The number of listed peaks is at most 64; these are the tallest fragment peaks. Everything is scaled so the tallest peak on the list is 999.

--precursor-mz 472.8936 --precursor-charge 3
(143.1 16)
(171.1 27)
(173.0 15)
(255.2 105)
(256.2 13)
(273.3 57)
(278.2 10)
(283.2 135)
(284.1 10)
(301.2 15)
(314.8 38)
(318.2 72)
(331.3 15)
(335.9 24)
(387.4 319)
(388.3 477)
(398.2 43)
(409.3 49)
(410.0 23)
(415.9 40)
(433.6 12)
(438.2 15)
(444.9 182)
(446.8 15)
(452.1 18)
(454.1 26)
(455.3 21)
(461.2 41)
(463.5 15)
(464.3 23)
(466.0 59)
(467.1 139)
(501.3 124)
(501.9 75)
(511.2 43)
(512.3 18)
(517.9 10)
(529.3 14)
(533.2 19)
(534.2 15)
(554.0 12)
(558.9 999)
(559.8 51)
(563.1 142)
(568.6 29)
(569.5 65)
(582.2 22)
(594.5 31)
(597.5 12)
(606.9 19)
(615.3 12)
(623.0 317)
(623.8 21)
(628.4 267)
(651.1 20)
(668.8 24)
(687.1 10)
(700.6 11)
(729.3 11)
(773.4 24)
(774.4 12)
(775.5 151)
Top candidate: GDGADIAFHFNPR (99%)
Formula: C63H89N19O19 | Calculated monoisotopic mass: 1415.6582 Da | Intensity explained: 48% | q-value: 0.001 | From protein: Galectin (A0A8W8LBF2) | Measured neutral mass: 1415.659 Da | Stretches of unproven order: G1-D2, H9-R13
Peak identities: 255.2 [y_2-17], 283.2 [b_4-18], 335.9 [y_5^2], 398.2 [b_5-18], 409.3 [y_6^2], 444.9 [y_7^2], 467.1 [precursor-18^3], 501.3 [y_8^2], 511.2 [b_6-18], 512.3 [b_6-18 isotope], 558.9 [y_9^2], 582.2 [b_7-18], 594.5 [y_10^2], 623.0 [y_11^2]

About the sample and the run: The sample analysed here came from Magallana gigas. Conditions of this sample: material: gill mitochondria; extract: phosphoprotein-enriched mitochondrial proteins. Enzyme: trypsin. Fragmentation type: CID. Fragments were measured at unit resolution, so match them within 0.5 m/z.